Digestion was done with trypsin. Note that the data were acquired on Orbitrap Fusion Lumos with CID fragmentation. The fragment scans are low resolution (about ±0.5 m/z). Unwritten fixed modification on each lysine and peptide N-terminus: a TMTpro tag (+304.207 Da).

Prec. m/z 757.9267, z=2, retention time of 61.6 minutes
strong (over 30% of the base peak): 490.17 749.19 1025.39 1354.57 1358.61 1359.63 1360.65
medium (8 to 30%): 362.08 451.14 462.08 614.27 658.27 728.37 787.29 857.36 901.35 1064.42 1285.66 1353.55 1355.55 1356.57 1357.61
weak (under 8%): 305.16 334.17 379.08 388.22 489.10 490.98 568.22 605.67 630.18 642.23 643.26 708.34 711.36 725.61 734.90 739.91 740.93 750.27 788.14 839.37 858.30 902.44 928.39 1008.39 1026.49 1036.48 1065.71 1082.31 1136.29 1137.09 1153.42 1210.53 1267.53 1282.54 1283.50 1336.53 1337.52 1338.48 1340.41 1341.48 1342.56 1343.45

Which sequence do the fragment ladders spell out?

The precursor has m/z 757.9267 and charge 2+, which gives a neutral mass of 1513.839 Da.

Beginning at water plus a proton (19.018), read the y ions from the C-terminus:
y1 451.14: +432.12 = K(+304.21)
y2 614.27: +163.13 = Y
y3 728.37: +114.10 = N
y4 857.36: +128.99 = E
y5 928.39: +71.03 = A
y6 1025.39: +97.00 = P
y7 1153.42: +128.03 = Q
Beyond the last y ion, up to the whole peptide (MH+): 361.43 = G with the terminal +304.21

b series, reading in from the N-terminus, initial value a proton (1.007):
b1 362.08: +361.07 = G with the terminal +304.21
b2 490.17: +128.09 = Q
b4 658.27: +168.10 = perhaps A + P (order unknown)
b5 787.29: +129.02 = E
b6 901.35: +114.06 = N
b7 1064.42: +163.07 = Y
Difference between MH+ less water and the last b ion: 432.42 = K(+304.21)

The matching peptide is GQPAENYK; 1513.839 Da is its calculated mass.

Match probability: 99%
Fragment ions:
  334.17 a1
  362.08 b1
  451.14 y1
  462.08 a2
  490.17 b2
  490.98 b2 isotope
  568.22 y7-H2O^2
  614.27 y2
  658.27 b4
  728.37 y3
  749.19 p-H2O^2
  787.29 b5
  788.14 b5 isotope
  839.37 y4-H2O
  857.36 y4
  858.30 y4 isotope
  901.35 b6
  902.44 b6 isotope
  928.39 y5
  1008.39 y6-NH3
  1025.39 y6
  1026.49 y6 isotope
  1064.42 b7
  1153.42 y7